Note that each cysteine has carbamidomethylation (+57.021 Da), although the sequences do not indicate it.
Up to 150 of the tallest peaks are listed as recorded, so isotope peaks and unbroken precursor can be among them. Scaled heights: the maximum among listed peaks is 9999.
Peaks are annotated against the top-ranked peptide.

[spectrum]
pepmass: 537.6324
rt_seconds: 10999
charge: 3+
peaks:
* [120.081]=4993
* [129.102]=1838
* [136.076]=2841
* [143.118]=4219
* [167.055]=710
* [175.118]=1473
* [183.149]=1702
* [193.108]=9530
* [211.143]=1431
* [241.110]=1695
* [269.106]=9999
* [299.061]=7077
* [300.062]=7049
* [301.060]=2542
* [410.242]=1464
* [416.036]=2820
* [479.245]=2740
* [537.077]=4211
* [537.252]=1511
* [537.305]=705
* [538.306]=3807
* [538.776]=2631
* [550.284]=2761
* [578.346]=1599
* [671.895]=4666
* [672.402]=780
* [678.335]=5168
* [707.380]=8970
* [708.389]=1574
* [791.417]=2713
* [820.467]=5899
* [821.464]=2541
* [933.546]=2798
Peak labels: 578.35 (y4) | 707.38 (y5 +E) | 820.47 (y6 +L) | 933.55 (y7 +L) | 671.90 (y11++) | 269.11 (b2 +HM) | 479.25 (b4 +PL) | 550.28 (b5 +A) | 678.34 (b6 +Q) | 791.42 (b7 +L) | 129.10 (y1-H2O) | 241.11 (a2) | 183.15 (PL-CO internal) | 211.14 (PL internal) | 410.24 (PLAQ internal) | 120.08 (Imm-F) | 672.40 (y11++ isotope) | 708.39 (y5 isotope) | 821.46 (y6 isotope)
Best match: HMPLAQLLEQFRK
Probability correct: 0.99
PTMs: none
Chemical formula: C73H119N21O18S
Calculated monoisotopic mass: 1609.8763 Da
Share of listed intensity explained: 56%
Cleavages seen: 7 of 12
From protein: Metal ion transporter (PP_5322, Q88C61)
Residues: 312-324
Precursor neutral mass: 1609.875 Da

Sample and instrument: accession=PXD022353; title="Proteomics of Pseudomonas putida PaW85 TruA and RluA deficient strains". The sample was sourced from Pseudomonas putida KT2440. Conditions of this sample: strain: PaW85 (KT2440 isogenic); material: whole cells; genotype: rluA deletion; medium: M9 glucose + casamino acids; time: mid-log phase. The protein sample was treated with trypsin for digestion. Spectra from LTQ Orbitrap XL.